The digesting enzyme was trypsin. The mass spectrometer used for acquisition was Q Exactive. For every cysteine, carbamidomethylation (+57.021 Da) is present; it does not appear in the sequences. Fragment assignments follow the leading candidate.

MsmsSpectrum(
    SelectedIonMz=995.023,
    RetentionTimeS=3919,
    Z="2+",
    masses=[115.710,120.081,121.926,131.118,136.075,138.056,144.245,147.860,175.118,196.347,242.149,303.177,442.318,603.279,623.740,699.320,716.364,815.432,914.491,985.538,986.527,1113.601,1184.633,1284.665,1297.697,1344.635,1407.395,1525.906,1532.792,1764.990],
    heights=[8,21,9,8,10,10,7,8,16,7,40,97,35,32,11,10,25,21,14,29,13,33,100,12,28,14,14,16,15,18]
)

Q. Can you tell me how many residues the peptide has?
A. 18 residues.

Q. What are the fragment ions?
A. {"1184.63": "y11", "303.18": "y2", "242.15": "b2", "1113.60": "y10", "603.28": "y5", "985.54": "y9", "716.36": "y6", "815.43": "y7", "120.08": "imm(F)", "175.12": "y1", "914.49": "y8"}

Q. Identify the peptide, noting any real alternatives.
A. LQESSFIAQAVVLGQDQR, 99%

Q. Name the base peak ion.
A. The peak at m/z 1184.633 is y11: the last 11 residues (AQAVVLGQDQR), charge 1+.

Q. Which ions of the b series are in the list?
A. b2.